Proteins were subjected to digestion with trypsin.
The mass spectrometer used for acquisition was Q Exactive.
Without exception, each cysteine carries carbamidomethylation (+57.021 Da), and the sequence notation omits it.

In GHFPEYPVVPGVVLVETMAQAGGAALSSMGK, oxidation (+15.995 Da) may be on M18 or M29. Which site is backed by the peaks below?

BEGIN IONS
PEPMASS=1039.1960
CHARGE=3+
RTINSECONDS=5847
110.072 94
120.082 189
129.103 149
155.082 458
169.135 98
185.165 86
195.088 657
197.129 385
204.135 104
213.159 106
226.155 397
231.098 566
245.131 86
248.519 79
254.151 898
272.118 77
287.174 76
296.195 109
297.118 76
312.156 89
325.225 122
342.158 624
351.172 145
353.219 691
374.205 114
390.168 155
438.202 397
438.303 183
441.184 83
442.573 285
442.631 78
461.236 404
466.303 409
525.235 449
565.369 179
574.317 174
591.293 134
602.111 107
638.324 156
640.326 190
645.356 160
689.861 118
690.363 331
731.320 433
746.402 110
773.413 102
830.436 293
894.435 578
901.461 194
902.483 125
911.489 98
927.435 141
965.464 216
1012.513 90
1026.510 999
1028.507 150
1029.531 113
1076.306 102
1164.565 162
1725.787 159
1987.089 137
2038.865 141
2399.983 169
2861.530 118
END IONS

Agreement with y4 at 438.202, y5 at 525.235 and y10 at 894.435 is found for M29 but not for M18. The peptide is GHFPEYPVVPGVVLVETMAQAGGAALSSM[Oxidation]GK; the site is M29.

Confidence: 99%
Ion assignments:
110.072: H immonium
120.082: F immonium
129.103: y1-H2O
195.088: b2
204.135: y2
254.151: int. VPG
287.174: y3-CH4SO
296.195: int. PVV
342.158: b3
351.172: y3
353.219: int. VVPG
374.205: y4-CH4SO
390.168: int. PEY
438.202: y4
461.236: y5-CH4SO
466.303: int. PGVVL
525.235: y5
565.369: int. PGVVLV
574.317: y6-CH4SO
638.324: y6
640.326: b12^2
645.356: y7-CH4SO
689.861: b13^2
731.320: b6
746.402: b14^2
773.413: y9-CH4SO
830.436: y10-CH4SO
894.435: y10
927.435: b8
965.464: y11
1026.510: b9
1029.531: y12-CH4SO
1164.565: y13